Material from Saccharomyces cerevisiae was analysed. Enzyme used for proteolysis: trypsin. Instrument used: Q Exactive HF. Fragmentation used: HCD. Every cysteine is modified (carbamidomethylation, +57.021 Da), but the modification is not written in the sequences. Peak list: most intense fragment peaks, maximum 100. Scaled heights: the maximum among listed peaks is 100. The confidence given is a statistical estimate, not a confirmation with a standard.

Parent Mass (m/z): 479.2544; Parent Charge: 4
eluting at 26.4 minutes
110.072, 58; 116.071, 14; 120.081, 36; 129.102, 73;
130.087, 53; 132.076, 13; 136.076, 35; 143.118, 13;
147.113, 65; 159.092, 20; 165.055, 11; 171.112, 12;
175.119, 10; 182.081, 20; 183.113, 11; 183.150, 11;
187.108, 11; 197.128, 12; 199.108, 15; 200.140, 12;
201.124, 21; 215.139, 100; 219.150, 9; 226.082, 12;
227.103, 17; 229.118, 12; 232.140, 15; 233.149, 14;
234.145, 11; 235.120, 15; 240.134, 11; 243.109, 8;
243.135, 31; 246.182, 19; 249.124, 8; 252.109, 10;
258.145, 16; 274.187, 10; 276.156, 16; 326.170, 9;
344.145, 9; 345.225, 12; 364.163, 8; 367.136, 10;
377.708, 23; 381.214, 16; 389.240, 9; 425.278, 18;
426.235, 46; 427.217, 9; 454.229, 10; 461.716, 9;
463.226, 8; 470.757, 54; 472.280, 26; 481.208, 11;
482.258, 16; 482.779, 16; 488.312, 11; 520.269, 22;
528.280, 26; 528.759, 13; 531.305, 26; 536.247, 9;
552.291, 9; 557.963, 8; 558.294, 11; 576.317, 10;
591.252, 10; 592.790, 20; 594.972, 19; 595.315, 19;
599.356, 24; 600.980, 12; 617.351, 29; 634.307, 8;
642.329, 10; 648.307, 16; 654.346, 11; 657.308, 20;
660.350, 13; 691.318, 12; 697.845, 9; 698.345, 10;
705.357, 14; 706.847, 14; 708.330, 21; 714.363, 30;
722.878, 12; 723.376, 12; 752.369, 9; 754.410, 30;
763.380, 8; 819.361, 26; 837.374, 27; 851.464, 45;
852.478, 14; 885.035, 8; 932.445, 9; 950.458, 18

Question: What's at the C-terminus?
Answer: Lysine, written K.

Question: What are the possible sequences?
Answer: LEINHDLDLPHEVIEK
ID confidence: 98%
Other possibilities: none

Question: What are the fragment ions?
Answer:
- 110.072: immonium H
- 129.102: y1-H2O+
- 130.087: y1-NH3+
- 147.113: y1+
- 215.139: a2+
- 243.135: b2+
- 258.145: y2-H2O+
- 276.156: y2+
- 326.170: int. DLP
- 344.145: int. DLD
- 364.163: int. PHE
- 367.136: int. NHD
- 377.708: y6++
- 389.240: y3+
- 426.235: y7++
- 481.208: int. HDLD
- 482.258: y12+++
- 482.779: y8++
- 488.312: y4+
- 520.269: y13+++
- 557.963: y14+++
- 558.294: y14+++ M+1
- 576.317: int. PHEVI
- 600.980: y15+++
- 617.351: y5+
- 654.346: y11++
- 705.357: int. PHEVIE
- 714.363: y12-NH3++
- 722.878: y12++
- 723.376: y12++ M+1
- 754.410: y6+
- 763.380: b13++
- 851.464: y7+
- 932.445: b8-H2O+
- 950.458: b8+

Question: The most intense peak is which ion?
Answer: mz=215.139; ion=a2+; description=the first 2 residues (LE), charge 1+, minus CO

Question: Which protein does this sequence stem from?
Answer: tRNA-aminoacylation cofactor ARC1 (ARC1, P46672), residues 117 to 132.

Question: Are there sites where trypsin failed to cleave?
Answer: No.

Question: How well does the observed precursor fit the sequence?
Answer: Using the theoretical m/z of 479.2546, one obtains an error of -0.5 ppm.